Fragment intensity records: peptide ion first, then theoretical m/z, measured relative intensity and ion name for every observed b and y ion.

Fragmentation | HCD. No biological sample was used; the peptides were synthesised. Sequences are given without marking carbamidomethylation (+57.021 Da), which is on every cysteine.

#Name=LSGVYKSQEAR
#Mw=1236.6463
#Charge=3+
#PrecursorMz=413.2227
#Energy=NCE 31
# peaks
1. 175.119 (19) y1
2. 201.123 (19) b2
3. 246.156 (26) y2
4. 258.145 (4) b3
5. 359.696 (26) y6++
6. 375.199 (6) y3
7. 432.235 (6) b8++
8. 441.227 (51) y7++
9. 490.762 (12) y8++
10. 503.257 (16) y4
11. 519.272 (52) y9++
12. 520.277 (7) b5
13. 562.788 (91) y10++
14. 590.289 (100) y5
15. 718.384 (49) y6
16. 881.448 (38) y7

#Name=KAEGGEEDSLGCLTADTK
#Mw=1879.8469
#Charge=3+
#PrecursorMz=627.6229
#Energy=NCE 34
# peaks
1. 147.113 (10) y1
2. 200.139 (4) b2
3. 248.160 (46) y2
4. 324.682 (1) y6++
5. 329.182 (10) b3
6. 351.159 (1) b7++
7. 363.187 (19) y3
8. 386.203 (2) b4
9. 404.697 (6) y7++
10. 408.672 (3) b8++
11. 433.208 (2) y8++
12. 434.225 (24) y4
13. 443.225 (4) b5
14. 452.188 (9) b9++
15. 489.750 (1) y9++
16. 535.272 (63) y5
17. 537.241 (1) b11++
18. 572.267 (21) b6
19. 648.356 (48) y6
20. 655.301 (1) y12++
21. 701.310 (20) b7
22. 724.322 (1) b14++
23. 808.387 (27) y7
24. 816.337 (31) b8
25. 865.408 (100) y8
26. 903.369 (61) b9
27. 978.492 (7) y9
28. 1016.453 (10) b10
29. 1065.525 (2) y10
30. 1073.475 (8) b11
31. 1180.551 (1) y11
32. 1233.505 (5) b12

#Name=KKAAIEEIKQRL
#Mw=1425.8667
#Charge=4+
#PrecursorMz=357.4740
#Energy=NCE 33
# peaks
1. 129.102 (100) b2++
2. 132.102 (3) y1
3. 200.139 (4) b4++
4. 208.634 (1) y3++
5. 256.681 (1) b5++
6. 257.197 (4) b2
7. 272.682 (30) y4++
8. 288.203 (20) y2
9. 305.847 (1) y7+++
10. 328.234 (4) b3
11. 329.224 (34) y5++
12. 343.541 (1) y8+++
13. 390.900 (1) y10+++
14. 393.745 (6) y6++
15. 399.271 (6) b4
16. 416.262 (81) y3
17. 433.598 (1) y11+++
18. 458.267 (35) y7++
19. 512.355 (2) b5
20. 514.809 (6) y8++
21. 544.357 (57) y4
22. 550.327 (2) y9++
23. 585.846 (2) y10++
24. 657.441 (16) y5
25. 770.441 (1) b7
26. 786.483 (6) y6
27. 915.526 (4) y7

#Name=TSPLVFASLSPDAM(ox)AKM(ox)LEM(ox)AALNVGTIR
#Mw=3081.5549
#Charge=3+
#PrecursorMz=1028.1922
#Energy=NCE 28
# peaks
1. 175.119 (41) y1
2. 189.087 (14) b2
3. 286.140 (24) b3
4. 288.203 (7) y2
5. 389.251 (7) y3
6. 399.224 (100) b4
7. 446.272 (46) y4
8. 498.292 (66) b5
9. 545.341 (15) y5
10. 645.361 (24) b6
11. 659.383 (38) y6
12. 716.398 (19) b7
13. 772.468 (32) y7
14. 789.921 (9) y14++
15. 803.430 (10) b8
16. 825.439 (10) y15++
17. 843.505 (36) y8
18. 890.436 (5) b17++
19. 898.957 (6) y16++
20. 914.542 (24) y9
21. 916.514 (7) b9
22. 934.476 (24) y17++
23. 991.989 (5) y18++
24. 1003.546 (5) b10
25. 1040.515 (95) y19++
26. 1061.577 (32) y10
27. 1084.031 (88) y20++
28. 1085.017 (61) b20++
29. 1140.573 (31) y21++
30. 1184.089 (58) y22++
31. 1190.620 (25) y11
32. 1215.626 (7) b12
33. 1219.608 (52) y23++
34. 1293.142 (76) y24++
35. 1303.704 (16) y12
36. 1342.676 (20) y25++
37. 1450.739 (18) y13
38. 1649.871 (5) y15

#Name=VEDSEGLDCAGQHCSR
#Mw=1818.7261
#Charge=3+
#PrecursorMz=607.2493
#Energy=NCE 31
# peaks
1. 175.119 (8) y1
2. 229.118 (53) b2
3. 262.151 (8) y2
4. 344.145 (16) b3
5. 408.182 (6) y7++
6. 422.182 (20) y3
7. 431.177 (4) b4
8. 488.198 (25) y8++
9. 545.711 (30) y9++
10. 559.241 (33) y4
11. 602.253 (18) y10++
12. 630.764 (79) y11++
13. 687.299 (14) y5
14. 695.285 (26) y12++
15. 738.801 (44) y13++
16. 744.321 (34) y6
17. 796.315 (100) y14++
18. 815.358 (20) y7
19. 860.836 (37) y15++
20. 975.388 (22) y8
21. 1090.415 (29) y9
22. 1260.521 (9) y11

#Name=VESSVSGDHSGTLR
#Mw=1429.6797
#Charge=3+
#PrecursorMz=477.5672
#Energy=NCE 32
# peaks
1. 175.119 (15) y1
2. 229.118 (47) b2
3. 288.203 (3) y2
4. 316.150 (3) b3
5. 335.685 (15) y6++
6. 393.199 (4) y7++
7. 421.709 (15) y8++
8. 446.272 (13) y4
9. 465.225 (82) y9++
10. 514.760 (37) y10++
11. 533.304 (29) y5
12. 558.276 (34) y11++
13. 601.792 (100) y12++
14. 666.313 (20) y13++
15. 670.363 (28) y6
16. 785.390 (11) y7
17. 842.411 (29) y8
18. 929.444 (77) y9
19. 1028.512 (10) y10
20. 1115.544 (3) y11

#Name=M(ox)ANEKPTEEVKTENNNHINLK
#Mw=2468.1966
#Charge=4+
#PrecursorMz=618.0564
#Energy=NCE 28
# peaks
1. 147.113 (25) y1
2. 219.080 (36) b2
3. 260.197 (9) y2
4. 312.695 (15) y5++
5. 333.123 (13) b3
6. 369.716 (7) y6++
7. 374.240 (17) y3
8. 426.738 (4) y7++
9. 442.237 (10) y11+++
10. 459.205 (5) b8++
11. 462.165 (17) b4
12. 475.260 (44) y12+++
13. 483.759 (12) y8++
14. 487.324 (25) y4
15. 518.274 (15) y13+++
16. 523.727 (17) b9++
17. 548.281 (5) y9++
18. 561.288 (5) y14+++
19. 573.261 (6) b10++
20. 598.805 (79) y10++
21. 624.383 (23) y5
22. 627.322 (100) y16+++
23. 661.634 (16) b17+++
24. 662.852 (44) y11++
25. 670.020 (31) y17+++
26. 699.329 (9) b18+++
27. 712.386 (20) y12++
28. 713.034 (14) y18+++
29. 737.343 (28) b19+++
30. 751.049 (79) y19+++
31. 774.728 (31) y20+++
32. 776.908 (13) y13++
33. 841.429 (6) y14++
34. 866.396 (9) b15++
35. 917.403 (9) b8
36. 923.418 (9) b16++
37. 940.479 (32) y16++
38. 1046.446 (12) b9
39. 1145.514 (9) b10
40. 1196.602 (4) y10

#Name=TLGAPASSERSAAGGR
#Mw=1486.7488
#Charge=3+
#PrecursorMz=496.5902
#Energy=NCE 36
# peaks
1. 175.119 (4) y1
2. 215.139 (13) b2
3. 272.160 (14) b3
4. 289.162 (1) y3
5. 337.688 (5) y7++
6. 343.198 (1) b4
7. 360.199 (2) y4
8. 402.210 (1) y8++
9. 431.236 (1) y5
10. 445.726 (1) y9++
11. 489.242 (6) y10++
12. 518.268 (4) y6
13. 524.760 (6) y11++
14. 573.286 (55) y12++
15. 600.304 (1) b13++
16. 608.805 (6) y13++
17. 628.815 (5) b14++
18. 637.316 (100) y14++
19. 674.369 (1) y7
20. 693.858 (3) y15++

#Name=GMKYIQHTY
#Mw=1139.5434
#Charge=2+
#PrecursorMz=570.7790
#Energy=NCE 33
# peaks
1. 182.081 (37) y1
2. 189.069 (18) b2
3. 283.129 (66) y2
4. 317.164 (18) b3
5. 420.188 (100) y3
6. 429.718 (29) b7++
7. 476.748 (49) y7++
8. 480.228 (95) b4
9. 542.268 (34) y8++
10. 548.246 (23) y4
11. 593.312 (27) b5
12. 661.330 (49) y5
13. 721.370 (35) b6
14. 824.394 (93) y6
15. 858.429 (27) b7
16. 952.489 (51) y7